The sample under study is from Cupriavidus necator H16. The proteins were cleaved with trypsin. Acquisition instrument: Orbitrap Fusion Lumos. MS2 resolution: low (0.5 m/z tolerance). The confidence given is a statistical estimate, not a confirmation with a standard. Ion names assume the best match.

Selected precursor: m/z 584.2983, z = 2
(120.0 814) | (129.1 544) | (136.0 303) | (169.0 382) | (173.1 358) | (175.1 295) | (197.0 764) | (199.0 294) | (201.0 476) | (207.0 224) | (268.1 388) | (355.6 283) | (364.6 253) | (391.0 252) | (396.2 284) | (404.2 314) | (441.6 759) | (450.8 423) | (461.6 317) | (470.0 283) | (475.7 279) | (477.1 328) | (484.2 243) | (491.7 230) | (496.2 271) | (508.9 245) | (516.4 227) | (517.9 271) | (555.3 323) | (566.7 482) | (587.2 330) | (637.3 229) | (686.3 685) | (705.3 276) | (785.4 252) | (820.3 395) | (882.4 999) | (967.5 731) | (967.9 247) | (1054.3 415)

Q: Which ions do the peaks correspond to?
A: 120.0 imm. F; 129.1 y1-H2O; 173.1 a2; 201.0 b2; 404.2 y4; 484.2 y9²⁺; 705.3 y7; 820.3 y8; 967.5 y9; 1054.3 y10

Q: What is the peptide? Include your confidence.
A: LSFDTEASVAK, 99%

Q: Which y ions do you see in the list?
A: y4, y7, y8, y9 and y10.